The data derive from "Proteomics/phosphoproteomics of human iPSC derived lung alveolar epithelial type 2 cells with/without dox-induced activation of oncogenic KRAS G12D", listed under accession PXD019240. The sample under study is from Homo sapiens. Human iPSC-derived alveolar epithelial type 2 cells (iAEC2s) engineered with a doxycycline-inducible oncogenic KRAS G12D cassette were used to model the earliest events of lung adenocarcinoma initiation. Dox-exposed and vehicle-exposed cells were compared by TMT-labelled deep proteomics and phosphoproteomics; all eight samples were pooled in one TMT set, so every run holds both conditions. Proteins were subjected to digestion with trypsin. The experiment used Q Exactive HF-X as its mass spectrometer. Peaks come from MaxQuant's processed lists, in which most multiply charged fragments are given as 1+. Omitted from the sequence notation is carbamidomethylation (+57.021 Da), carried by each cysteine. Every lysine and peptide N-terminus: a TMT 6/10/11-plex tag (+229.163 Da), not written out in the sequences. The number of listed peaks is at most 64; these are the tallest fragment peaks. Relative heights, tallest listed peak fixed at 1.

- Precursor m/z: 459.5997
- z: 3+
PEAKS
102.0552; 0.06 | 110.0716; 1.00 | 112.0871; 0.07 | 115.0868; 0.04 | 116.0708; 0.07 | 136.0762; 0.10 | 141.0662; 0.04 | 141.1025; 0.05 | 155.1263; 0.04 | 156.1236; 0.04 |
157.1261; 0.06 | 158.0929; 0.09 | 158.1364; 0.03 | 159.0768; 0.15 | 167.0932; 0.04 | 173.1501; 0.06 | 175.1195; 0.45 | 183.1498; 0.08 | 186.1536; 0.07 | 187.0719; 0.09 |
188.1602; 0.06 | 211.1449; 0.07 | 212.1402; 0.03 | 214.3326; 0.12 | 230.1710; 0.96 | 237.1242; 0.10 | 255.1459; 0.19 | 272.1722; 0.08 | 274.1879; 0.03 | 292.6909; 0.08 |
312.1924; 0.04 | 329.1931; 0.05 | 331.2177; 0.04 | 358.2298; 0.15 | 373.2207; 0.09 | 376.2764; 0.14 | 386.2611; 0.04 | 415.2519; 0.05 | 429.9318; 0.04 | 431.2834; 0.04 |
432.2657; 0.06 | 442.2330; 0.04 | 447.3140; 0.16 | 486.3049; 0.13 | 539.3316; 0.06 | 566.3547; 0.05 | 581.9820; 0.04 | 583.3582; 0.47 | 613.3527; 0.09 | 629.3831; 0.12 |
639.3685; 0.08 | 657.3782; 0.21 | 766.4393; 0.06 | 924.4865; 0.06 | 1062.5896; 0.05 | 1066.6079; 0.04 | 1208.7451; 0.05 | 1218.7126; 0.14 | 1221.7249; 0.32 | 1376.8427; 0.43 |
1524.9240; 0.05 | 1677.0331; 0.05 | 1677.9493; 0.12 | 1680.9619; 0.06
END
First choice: QTPTHPLTPR
Probability correct: 0.99
Could also be: none in contention
Modifications: only the fixed ones | Calculated monoisotopic mass: 1375.7775 Da | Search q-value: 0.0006 | Source protein: Origin recognition complex subunit 1 (ORC1, Q13415) | Protein positions: 223-232 | Taxon: Homo sapiens | Precursor neutral mass: 1375.777 Da | Residues whose order the peaks leave open: T2-T4
Labelled peaks: {"y1": 175.1195, "y2": 272.1722, "y3": 373.2207, "y4": 486.3049, "y5": 583.3582, "b1": 358.2298, "b4": 657.3782, "y1-NH3": 158.0929, "y2-NH3": 255.1459, "b4-H2O": 639.3685, "a2": 431.2834, "a4": 629.3831, "internal PLT": 312.1924, "immonium H": 110.0716, "immonium R-NH3": 112.0871, "whole tag": 230.1710}